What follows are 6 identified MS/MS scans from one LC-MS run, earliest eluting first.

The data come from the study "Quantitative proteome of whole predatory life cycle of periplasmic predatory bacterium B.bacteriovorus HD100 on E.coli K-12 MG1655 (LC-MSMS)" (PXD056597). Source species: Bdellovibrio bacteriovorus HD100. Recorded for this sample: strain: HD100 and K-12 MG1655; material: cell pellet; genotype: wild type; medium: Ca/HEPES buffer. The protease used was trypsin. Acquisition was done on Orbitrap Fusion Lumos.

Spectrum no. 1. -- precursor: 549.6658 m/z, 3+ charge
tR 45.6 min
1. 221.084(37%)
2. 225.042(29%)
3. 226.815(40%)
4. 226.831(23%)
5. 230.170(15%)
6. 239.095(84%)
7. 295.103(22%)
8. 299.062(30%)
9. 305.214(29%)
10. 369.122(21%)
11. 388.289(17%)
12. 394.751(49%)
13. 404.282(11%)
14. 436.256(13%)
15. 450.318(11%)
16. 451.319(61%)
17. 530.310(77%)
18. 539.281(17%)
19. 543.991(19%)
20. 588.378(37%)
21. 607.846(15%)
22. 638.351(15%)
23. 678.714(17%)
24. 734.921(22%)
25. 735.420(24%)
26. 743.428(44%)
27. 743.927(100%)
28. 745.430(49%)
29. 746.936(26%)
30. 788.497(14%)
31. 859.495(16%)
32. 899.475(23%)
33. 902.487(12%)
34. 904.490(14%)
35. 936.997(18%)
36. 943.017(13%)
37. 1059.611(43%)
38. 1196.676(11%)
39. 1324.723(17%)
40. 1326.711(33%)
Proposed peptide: [TMTpro]-VRIDGVDHK[TMTpro] (98%)
Modified residues: a TMTpro tag on the N-terminus and a TMTpro tag on K9
Theoretical neutral mass: 1645.9761 Da
Backbone bonds with an ion: 4 of 8
Measured neutral mass: 1645.976 Da
Peak assignments: 305.214 -> tag ion | 394.751 -> b4^2 | 404.282 -> b1 | 451.319 -> y1 | 530.310 -> b7^2 | 543.991 -> precursor-17^3 | 588.378 -> y2 | 788.497 -> b4 | 859.495 -> y5 | 1059.611 -> b7 | 1196.676 -> b8

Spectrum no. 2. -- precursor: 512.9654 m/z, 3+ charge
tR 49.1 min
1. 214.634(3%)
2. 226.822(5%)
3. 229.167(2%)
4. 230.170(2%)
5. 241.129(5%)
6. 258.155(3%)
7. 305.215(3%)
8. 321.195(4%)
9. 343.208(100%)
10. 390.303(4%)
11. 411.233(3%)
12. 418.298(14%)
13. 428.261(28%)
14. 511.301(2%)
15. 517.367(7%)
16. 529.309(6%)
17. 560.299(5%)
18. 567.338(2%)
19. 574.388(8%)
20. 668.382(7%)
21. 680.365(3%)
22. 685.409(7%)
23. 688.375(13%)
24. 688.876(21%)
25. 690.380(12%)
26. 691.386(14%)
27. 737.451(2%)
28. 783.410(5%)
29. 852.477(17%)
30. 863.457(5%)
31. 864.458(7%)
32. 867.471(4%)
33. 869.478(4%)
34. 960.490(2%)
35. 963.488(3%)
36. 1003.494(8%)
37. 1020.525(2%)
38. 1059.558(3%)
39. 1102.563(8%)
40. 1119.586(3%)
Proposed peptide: [TMTpro]-IVGYDTRPVGR (99%)
Modified residues: a TMTpro tag on the N-terminus
Theoretical neutral mass: 1535.8745 Da
Backbone bonds with an ion: 6 of 10
Measured neutral mass: 1535.874 Da
Peak assignments: 214.634 -> y4^2 | 258.155 -> int. TR | 305.215 -> tag ion | 343.208 -> y6^2 | 390.303 -> a1 | 411.233 -> y4-17 | 418.298 -> b1 | 428.261 -> y4 | 517.367 -> b2 | 560.299 -> y10^2 | 567.338 -> y5-17 | 574.388 -> b3 | 668.382 -> y6-17 | 685.409 -> y6 | 737.451 -> b4 | 783.410 -> y7-17 | 852.477 -> b5 | 1003.494 -> y9-17 | 1020.525 -> y9 | 1102.563 -> y10-17 | 1119.586 -> y10

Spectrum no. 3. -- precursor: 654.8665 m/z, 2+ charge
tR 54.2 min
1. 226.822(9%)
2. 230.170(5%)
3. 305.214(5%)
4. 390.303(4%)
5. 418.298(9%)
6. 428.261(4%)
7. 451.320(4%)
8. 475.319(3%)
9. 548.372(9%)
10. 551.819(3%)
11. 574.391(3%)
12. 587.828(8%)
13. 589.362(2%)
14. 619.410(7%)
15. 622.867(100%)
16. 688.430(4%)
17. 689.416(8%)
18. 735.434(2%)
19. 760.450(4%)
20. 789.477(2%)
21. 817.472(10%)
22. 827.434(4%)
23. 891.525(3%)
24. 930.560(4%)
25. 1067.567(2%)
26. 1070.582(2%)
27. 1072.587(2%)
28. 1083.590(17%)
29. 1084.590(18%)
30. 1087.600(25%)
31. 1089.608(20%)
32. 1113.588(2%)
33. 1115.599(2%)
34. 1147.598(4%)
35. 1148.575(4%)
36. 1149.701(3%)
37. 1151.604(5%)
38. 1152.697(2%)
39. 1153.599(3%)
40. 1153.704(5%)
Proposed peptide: [TMTpro]-LNGVELM[Oxidation]GR (90%)
Modified residues: a TMTpro tag on the N-terminus and oxidation on M7
Theoretical neutral mass: 1307.7192 Da
Backbone bonds with an ion: 5 of 8
Measured neutral mass: 1307.718 Da
Peak assignments: 305.214 -> tag ion | 390.303 -> a1 | 418.298 -> b1 | 428.261 -> y4-64 | 589.362 -> b3 | 622.867 -> precursor-64^2 | 688.430 -> b4 | 789.477 -> a5 | 817.472 -> b5 | 827.434 -> y8-64 | 930.560 -> b6

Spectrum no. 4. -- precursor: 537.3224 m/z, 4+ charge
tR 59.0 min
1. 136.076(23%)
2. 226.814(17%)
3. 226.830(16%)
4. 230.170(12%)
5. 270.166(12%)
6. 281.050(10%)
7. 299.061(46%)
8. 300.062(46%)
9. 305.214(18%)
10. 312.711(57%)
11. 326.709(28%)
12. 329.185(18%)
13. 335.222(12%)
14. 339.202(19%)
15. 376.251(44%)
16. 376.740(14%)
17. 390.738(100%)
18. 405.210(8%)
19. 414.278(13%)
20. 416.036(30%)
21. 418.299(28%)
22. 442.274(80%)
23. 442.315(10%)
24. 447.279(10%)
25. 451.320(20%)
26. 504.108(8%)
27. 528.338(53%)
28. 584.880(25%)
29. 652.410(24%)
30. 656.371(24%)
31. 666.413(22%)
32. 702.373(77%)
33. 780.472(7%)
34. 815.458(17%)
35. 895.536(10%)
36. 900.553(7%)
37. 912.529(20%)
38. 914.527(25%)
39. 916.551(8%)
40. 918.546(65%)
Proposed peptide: [TMTpro]-APNDIYIGDK[TMTpro]K[TMTpro] (99%)
Modified residues: a TMTpro tag on the N-terminus, a TMTpro tag on K10 and a TMTpro tag on K11
Theoretical neutral mass: 2145.2615 Da
Backbone bonds with an ion: 8 of 10
Measured neutral mass: 2145.260 Da
Peak assignments: 136.076 -> Imm-Y | 305.214 -> tag ion | 376.251 -> b1 | 390.738 -> y8^4 | 442.315 -> y2^2 | 451.320 -> y1 | 528.338 -> y4^2 | 584.880 -> y5^2 | 666.413 -> y6^2 | 702.373 -> b4 | 780.472 -> y8^2 | 815.458 -> b5

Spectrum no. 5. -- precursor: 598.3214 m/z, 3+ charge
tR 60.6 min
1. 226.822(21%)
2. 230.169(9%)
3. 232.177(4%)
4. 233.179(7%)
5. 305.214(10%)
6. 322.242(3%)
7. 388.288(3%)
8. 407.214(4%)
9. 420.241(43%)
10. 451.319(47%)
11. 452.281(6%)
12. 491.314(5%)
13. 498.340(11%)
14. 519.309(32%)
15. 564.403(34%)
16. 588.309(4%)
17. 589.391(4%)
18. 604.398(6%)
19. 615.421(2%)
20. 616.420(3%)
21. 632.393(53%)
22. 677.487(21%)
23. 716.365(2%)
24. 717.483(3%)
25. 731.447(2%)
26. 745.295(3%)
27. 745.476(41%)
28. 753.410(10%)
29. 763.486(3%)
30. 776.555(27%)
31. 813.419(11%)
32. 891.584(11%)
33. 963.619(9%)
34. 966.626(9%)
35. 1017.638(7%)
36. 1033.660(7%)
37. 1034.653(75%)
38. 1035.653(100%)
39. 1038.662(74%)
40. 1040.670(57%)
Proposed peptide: [TMTpro]-FVSDLNPQNTPTR (90%)
Modified residues: a TMTpro tag on the N-terminus
Theoretical neutral mass: 1791.9440 Da
Backbone bonds with an ion: 5 of 12
Measured neutral mass: 1791.942 Da
Peak assignments: 305.214 -> tag ion | 407.214 -> y7^2 | 452.281 -> b1 | 588.309 -> y5 | 716.365 -> y6 | 753.410 -> b4 | 813.419 -> y7

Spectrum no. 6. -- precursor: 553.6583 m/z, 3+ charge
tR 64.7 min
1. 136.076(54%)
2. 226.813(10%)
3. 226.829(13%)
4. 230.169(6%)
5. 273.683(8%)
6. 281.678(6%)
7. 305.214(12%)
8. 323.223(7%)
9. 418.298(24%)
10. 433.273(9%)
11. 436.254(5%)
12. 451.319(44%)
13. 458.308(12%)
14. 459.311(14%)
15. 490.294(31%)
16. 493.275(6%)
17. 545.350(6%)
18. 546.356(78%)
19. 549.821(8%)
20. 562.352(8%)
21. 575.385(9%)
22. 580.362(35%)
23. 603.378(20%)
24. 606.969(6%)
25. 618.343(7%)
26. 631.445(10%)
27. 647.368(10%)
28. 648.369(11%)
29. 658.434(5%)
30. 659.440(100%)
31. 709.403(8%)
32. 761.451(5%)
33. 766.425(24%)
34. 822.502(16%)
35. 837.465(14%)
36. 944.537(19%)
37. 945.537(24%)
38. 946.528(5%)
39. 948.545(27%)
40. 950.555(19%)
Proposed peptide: [TMTpro]-LQLYAGEEK[TMTpro] (99%)
Modified residues: a TMTpro tag on the N-terminus and a TMTpro tag on K9
Theoretical neutral mass: 1657.9536 Da
Backbone bonds with an ion: 8 of 8
Measured neutral mass: 1657.953 Da
Peak assignments: 136.076 -> Imm-Y | 281.678 -> y2-18^2 | 305.214 -> tag ion | 418.298 -> b1 | 451.319 -> y1 | 546.356 -> b2 | 562.352 -> y2-18 | 580.362 -> y2 | 631.445 -> a3 | 659.440 -> b3 | 709.403 -> y3 | 766.425 -> y4 | 822.502 -> b4 | 837.465 -> y5 | 950.555 -> b6